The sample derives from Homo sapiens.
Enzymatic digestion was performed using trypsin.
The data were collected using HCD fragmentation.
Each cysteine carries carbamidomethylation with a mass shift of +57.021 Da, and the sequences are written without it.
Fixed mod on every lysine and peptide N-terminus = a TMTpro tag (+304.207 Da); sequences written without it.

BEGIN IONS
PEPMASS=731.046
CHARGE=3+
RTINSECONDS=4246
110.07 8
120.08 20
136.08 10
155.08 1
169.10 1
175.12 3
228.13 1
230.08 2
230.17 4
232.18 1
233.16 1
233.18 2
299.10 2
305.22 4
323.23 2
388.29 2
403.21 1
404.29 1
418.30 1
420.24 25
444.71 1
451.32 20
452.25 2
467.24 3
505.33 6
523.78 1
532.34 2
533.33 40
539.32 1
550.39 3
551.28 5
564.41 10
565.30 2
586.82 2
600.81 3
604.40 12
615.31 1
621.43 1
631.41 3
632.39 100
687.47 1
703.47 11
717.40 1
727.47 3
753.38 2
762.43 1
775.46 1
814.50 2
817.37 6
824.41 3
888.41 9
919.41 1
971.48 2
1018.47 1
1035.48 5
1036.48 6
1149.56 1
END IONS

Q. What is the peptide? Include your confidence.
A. M[+15.9949]YSDAFLNDSYLK
ID confidence: firm, 99%

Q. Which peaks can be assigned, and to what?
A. 120.08: imm(F), 136.08: imm(Y), 305.22: tag ion, 451.32: y1, 452.25: b1, 564.41: y2, 615.31: b2, 727.47: y3, 753.38: b4-CH4SO, 814.50: y4, 817.37: b4, 824.41: b5-CH4SO, 888.41: b5, 971.48: b6-CH4SO, 1035.48: b6, 1036.48: b6 13C